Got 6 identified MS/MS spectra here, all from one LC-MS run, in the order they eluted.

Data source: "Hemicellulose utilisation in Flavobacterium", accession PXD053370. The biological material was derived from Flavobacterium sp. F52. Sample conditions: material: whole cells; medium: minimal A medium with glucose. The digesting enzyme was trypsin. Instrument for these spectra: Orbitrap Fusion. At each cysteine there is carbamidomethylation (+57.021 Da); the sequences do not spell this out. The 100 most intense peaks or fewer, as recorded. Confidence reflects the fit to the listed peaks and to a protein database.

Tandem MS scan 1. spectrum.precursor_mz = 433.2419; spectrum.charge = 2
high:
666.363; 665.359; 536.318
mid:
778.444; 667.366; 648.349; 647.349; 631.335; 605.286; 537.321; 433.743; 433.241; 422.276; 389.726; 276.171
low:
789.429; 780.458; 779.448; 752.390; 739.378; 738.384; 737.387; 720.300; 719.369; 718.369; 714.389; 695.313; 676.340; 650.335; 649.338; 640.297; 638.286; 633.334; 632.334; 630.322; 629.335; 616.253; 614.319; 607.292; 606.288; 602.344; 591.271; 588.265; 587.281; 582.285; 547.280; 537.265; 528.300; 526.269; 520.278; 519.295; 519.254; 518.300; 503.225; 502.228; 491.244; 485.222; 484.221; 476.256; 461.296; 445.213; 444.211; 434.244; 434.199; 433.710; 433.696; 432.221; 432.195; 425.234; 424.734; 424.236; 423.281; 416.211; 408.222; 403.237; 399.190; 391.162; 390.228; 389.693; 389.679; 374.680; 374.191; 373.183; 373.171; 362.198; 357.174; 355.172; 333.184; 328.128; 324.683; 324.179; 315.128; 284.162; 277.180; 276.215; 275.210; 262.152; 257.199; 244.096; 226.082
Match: SLENFKK
Certainty: 0.99
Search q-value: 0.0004 | Source protein: Phosphoglycerate kinase (pgk, A0AAC9CYZ8) | Measured neutral mass: 864.469 Da
Assignments:
y2	275.210
internal FK	276.171
y2 M+1	276.215
y5-H2O++	324.179
y5++	333.184
internal LEN	357.174
y6++	389.726
y6++ M+1	390.228
internal ENF	391.162
a4	416.211
y3	422.276
y3 M+1	423.281
precursor-H2O++	424.236
precursor-H2O++ M+1	424.734
precursor++	433.241
precursor++ M+1	433.743
precursor++ M+2	434.244
b4	444.211
b4 M+1	445.213
internal ENFK	519.254
y4-NH3	519.295
y4	536.318
y4 M+1	537.321
b5	591.271
y5-H2O	647.349
y5-H2O M+1	648.349
y5	665.359
y5 M+1	666.363
y5 M+2	667.366
y6	778.444
y6 M+1	779.448
y6 M+2	780.458

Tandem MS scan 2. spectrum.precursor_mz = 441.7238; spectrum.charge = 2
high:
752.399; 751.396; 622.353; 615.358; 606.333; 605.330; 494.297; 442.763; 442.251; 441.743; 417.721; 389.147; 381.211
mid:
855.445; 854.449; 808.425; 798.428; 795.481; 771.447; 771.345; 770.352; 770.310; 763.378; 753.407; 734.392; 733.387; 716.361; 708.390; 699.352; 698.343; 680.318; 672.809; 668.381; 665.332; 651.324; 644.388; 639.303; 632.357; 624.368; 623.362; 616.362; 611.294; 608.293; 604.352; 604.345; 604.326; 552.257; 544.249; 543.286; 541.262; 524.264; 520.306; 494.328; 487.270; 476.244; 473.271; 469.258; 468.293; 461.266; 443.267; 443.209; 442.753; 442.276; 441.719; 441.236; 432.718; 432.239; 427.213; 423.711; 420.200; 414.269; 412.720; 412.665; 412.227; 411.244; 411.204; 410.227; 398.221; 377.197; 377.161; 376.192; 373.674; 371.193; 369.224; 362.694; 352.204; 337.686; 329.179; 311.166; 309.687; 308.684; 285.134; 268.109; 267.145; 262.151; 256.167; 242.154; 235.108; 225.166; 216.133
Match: MEQLFSK
Certainty: 0.98
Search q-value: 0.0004 | Measured neutral mass: 881.433 Da
Assignments:
y2-H2O	216.133
internal EQL	371.193
y3	381.211
b3	389.147
precursor-H2O++	432.718
precursor++	441.719
y4	494.297
y5-H2O	604.345
y5-NH3	605.330
y5-NH3 M+1	606.333
y5	622.353
y5 M+1	623.362
y5 M+2	624.368
y6-H2O	733.387
y6	751.396
y6 M+1	752.399
y6 M+2	753.407

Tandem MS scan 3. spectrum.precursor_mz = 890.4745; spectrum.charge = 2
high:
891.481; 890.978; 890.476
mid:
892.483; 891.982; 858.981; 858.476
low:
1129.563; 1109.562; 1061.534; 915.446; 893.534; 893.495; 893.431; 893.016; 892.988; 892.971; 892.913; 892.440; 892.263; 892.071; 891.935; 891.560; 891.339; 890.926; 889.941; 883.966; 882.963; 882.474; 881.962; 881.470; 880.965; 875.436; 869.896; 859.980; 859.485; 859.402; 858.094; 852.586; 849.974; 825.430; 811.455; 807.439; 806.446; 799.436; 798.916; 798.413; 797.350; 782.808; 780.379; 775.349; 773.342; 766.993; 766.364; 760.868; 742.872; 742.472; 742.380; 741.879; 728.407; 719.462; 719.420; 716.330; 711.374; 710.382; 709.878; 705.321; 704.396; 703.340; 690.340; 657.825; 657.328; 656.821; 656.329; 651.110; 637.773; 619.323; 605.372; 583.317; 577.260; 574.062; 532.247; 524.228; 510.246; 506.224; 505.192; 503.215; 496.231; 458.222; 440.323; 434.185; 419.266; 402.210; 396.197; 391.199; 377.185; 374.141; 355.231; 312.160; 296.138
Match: AIIGIHNSVM(ox)GPALGGTR
Certainty: 0.99
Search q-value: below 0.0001 | Measured neutral mass: 1778.934 Da
Assignments:
b4	355.231
b6	605.372
y13++	656.821
y13++ M+1	657.328
y13++ M+2	657.825
y15-CH4SO++	709.878
y15-CH4SO++ M+1	710.382
y8-NH3	711.374
b7	719.420
y8	728.407
y15++	741.879
y15++ M+1	742.380
y16++	798.413
y16++ M+1	798.916
b8	806.446
precursor-CH4SO++	858.476
precursor-CH4SO++ M+1	858.981
precursor-CH4SO++ M+2	859.485
precursor-CH4SO++ M+3	859.980
y9	875.436
precursor-H2O++	881.470
precursor++	890.476
precursor++ M+1	890.978
precursor++ M+2	891.481
precursor++ M+3	891.982
y11	1061.534
b11	1109.562

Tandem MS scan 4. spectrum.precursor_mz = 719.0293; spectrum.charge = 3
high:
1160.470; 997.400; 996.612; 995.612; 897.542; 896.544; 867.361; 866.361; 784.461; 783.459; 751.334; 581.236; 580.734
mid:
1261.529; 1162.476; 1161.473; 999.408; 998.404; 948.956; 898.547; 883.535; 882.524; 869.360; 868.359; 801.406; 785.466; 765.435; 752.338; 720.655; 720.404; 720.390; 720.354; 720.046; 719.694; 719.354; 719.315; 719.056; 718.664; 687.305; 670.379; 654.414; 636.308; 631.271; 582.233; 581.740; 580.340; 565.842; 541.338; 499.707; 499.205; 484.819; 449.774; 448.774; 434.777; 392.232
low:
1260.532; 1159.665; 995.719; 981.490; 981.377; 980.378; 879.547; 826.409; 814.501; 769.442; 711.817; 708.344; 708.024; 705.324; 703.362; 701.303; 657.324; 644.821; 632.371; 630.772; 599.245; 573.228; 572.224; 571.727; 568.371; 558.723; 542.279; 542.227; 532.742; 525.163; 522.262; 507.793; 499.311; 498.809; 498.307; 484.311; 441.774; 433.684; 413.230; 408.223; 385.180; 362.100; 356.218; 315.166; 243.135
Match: IKDAIIELVFMDDNNNYK
Certainty: 0.90
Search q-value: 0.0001 | Measured neutral mass: 2154.066 Da
Assignments:
internal KDA	315.166
internal IIE	356.218
internal MDD	362.100
b7++	392.232
b8++	448.774
b9++	498.307
b9++ M+1	498.809
b5	541.338
y9-H2O++	571.727
y9-H2O++ M+1	572.224
y9++	580.734
y9++ M+1	581.236
y9++ M+2	581.740
b6	654.414
y12++	751.334
b7-H2O	765.435
b7	783.459
b7 M+1	784.461
b7 M+2	785.466
b8	896.544
b8 M+1	897.542
b8 M+2	898.547
b9	995.612
b9 M+1	996.612
y9	1160.470
y9 M+1	1161.473
y9 M+2	1162.476

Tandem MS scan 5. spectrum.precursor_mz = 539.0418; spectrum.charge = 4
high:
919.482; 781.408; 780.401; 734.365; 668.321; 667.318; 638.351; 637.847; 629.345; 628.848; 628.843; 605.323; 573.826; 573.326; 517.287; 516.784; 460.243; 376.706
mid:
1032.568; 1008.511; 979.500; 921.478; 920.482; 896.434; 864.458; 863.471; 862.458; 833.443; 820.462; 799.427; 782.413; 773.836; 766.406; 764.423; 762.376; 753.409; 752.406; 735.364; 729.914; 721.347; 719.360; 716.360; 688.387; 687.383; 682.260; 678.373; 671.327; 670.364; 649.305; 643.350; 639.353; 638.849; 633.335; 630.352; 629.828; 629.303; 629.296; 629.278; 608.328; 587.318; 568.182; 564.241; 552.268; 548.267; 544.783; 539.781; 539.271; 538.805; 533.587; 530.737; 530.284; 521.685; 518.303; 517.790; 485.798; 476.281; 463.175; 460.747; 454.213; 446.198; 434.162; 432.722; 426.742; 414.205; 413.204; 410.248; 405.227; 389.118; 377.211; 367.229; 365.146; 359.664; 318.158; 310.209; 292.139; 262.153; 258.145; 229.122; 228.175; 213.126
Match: GPHLFDIVEIIGKEETISR
Certainty: 0.99
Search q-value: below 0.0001 | Source protein: Glutamate--tRNA ligase (gltX, A0ABY0LFA9) | Measured neutral mass: 2152.138 Da
Assignments:
internal KE	258.145
y2	262.153
b3	292.139
b4	405.227
y8++	460.243
y8++ M+1	460.747
y4	476.281
y9++	516.784
y9++ M+1	517.287
y9++ M+2	517.790
y10++	573.326
y10++ M+1	573.826
y5-H2O	587.318
y5	605.323
y11-H2O++	628.848
y11++	637.847
y11++ M+1	638.351
y11++ M+2	638.849
y11++ M+3	639.353
b6-H2O	649.305
b6	667.318
b6 M+1	668.321
y12-H2O++	678.373
y12++	687.383
y6-H2O	716.360
y6	734.365
y6 M+1	735.364
a7	752.406
b14-NH3++	766.406
b7	780.401
b7 M+1	781.408
b7 M+2	782.413
y7	862.458
y8	919.482
y8 M+1	920.482
y8 M+2	921.478
b9	1008.511
y9	1032.568

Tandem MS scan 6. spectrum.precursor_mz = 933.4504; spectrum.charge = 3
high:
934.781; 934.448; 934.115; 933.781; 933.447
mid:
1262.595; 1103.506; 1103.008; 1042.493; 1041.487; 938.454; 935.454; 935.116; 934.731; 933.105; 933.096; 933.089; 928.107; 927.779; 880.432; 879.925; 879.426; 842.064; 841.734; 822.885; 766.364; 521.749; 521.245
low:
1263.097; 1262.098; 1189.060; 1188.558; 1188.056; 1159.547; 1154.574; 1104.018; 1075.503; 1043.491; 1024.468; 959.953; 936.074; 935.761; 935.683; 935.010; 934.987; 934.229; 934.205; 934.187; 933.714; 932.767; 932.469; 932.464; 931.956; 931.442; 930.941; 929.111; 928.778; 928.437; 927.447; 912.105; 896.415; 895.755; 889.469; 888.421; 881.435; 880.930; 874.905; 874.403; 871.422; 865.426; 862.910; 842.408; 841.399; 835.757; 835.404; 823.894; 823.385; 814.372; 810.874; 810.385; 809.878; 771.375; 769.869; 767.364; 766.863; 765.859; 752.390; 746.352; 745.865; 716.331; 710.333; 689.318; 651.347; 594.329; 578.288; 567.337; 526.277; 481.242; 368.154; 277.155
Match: LYFGLGDQHPM(ox)TLEEIGETFDLTR
Certainty: 0.99
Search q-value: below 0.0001 | Measured neutral mass: 2797.329 Da
Assignments:
b2	277.155
b4	481.242
y9++	526.277
b5	594.329
b6	651.347
y6	752.390
b7	766.364
b7 M+1	767.364
b14++	809.878
b14++ M+1	810.385
y22+++	841.399
y22+++ M+1	841.734
y22+++ M+2	842.064
b15++	874.403
b15++ M+1	874.905
y23+++	895.755
precursor-H2O+++	927.447
precursor-NH3+++	927.779
precursor-NH3+++ M+1	928.107
precursor-NH3+++ M+2	928.437
precursor-NH3+++ M+3	928.778
b16++	930.941
b16++ M+1	931.442
precursor+++	933.447
precursor+++ M+1	933.781
precursor+++ M+2	934.115
y8	938.454
y19++	1103.008
y19++ M+1	1103.506
y20++	1159.547
y21++	1188.056
y21++ M+1	1188.558
y21++ M+2	1189.060
b22++	1262.098
b22++ M+1	1262.595
b22++ M+2	1263.097